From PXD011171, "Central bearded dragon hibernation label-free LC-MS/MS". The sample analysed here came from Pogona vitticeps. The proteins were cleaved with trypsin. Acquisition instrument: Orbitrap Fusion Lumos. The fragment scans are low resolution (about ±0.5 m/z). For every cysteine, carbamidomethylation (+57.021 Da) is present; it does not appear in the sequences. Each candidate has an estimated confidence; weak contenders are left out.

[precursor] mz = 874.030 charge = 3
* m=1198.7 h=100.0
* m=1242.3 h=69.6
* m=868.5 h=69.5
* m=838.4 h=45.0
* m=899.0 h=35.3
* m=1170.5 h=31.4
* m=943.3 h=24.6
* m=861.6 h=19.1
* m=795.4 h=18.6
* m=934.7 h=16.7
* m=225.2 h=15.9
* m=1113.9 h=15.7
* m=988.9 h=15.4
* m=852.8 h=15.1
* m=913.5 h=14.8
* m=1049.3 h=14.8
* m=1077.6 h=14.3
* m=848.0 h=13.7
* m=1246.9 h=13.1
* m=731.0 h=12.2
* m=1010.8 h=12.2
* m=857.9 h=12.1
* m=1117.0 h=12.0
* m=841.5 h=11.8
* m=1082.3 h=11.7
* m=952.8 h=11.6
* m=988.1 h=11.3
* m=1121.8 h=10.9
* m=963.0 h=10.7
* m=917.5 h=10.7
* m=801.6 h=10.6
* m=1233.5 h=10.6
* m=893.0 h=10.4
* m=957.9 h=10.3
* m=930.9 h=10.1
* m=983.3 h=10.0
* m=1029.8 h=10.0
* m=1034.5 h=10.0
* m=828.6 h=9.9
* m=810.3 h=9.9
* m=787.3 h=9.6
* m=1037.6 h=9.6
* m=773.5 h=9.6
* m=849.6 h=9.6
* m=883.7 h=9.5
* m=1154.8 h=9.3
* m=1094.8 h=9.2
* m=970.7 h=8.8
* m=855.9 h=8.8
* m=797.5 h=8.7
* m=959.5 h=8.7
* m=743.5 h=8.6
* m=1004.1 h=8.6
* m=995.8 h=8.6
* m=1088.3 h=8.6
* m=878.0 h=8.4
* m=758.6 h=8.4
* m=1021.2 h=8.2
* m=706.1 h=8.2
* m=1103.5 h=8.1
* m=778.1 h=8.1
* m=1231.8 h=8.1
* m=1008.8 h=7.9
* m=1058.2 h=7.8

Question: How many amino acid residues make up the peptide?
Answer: 22 residues in total.

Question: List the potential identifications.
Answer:
  HSGPSSYTVGTMSDRFDCHYCR [99%]

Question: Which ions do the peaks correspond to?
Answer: 225.2 = b(2), 795.4 = y(5), 828.6 = y(21)³⁺, 852.8 = y(13)²⁺, 855.9 = b(16)²⁺, 913.5 = b(17)²⁺, 952.8 = y(15)²⁺, 1034.5 = y(16)²⁺, 1121.8 = y(18)²⁺, 1170.5 = y(19)²⁺, 1198.7 = y(20)²⁺, 1242.3 = y(21)²⁺

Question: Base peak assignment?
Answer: Ion y(20)²⁺ is the peak at m/z 1198.7: the last 20 residues (GPSSYTVGTMSDRFDCHYCR), charge 2+.

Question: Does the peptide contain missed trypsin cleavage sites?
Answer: 1 missed, following R15.

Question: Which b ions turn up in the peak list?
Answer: b2, b16 and b17.